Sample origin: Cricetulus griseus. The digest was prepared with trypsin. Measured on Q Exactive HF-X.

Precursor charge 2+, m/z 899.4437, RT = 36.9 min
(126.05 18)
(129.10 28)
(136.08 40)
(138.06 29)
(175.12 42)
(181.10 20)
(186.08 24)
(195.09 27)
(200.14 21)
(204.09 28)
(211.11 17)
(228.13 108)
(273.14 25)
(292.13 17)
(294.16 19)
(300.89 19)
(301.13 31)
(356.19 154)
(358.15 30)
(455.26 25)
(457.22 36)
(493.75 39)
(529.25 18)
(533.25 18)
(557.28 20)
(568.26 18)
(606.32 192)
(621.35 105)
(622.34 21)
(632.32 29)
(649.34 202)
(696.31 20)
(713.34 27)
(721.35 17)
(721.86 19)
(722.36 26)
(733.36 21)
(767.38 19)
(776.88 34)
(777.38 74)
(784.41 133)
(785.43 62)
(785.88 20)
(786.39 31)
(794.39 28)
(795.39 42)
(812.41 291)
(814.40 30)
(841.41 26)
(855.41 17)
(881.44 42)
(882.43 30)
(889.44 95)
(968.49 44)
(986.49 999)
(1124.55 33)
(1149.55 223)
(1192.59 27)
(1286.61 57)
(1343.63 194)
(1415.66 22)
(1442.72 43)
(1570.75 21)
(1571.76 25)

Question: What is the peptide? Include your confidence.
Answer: VQQVGHYPPAN(deam)SSLGSR [99%]

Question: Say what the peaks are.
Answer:
m/z 175.12: y1 +R
m/z 606.32: y6
m/z 721.35: y7 +N(deam)
m/z 889.44: y9 +PA
m/z 986.49: y10 +P
m/z 493.75: y10++
m/z 1149.55: y11 +Y
m/z 1286.61: y12 +H
m/z 1343.63: y13 +G
m/z 1442.72: y14 +V
m/z 721.86: y14++
m/z 1570.75: y15 +Q
m/z 785.88: y15++
m/z 228.13: b2 +VQ
m/z 356.19: b3 +Q
m/z 455.26: b4 +V
m/z 649.34: b6 +GH
m/z 812.41: b7 +Y
m/z 968.49: y10-H2O
m/z 713.34: y14-NH3++
m/z 776.88: y15-H2O++
m/z 777.38: y15-NH3++
m/z 841.41: y16-NH3++
m/z 211.11: b2-NH3
m/z 632.32: b6-NH3
m/z 794.39: b7-H2O
m/z 200.14: a2
m/z 621.35: a6
m/z 784.41: a7
m/z 195.09: int. GH
m/z 273.14: int. HY-CO
m/z 294.16: int. VGH
m/z 301.13: int. HY
m/z 358.15: int. GHY
m/z 457.22: int. VGHY
m/z 136.08: Imm-Y
m/z 722.36: y14++ M+1
m/z 1571.76: y15 M+1

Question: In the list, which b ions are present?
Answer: b2, b3, b4, b6 and b7.

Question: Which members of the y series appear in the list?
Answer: y1, y6, y7, y9, y10, y11, y12, y13, y14 and y15.

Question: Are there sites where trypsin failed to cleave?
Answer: No missed sites.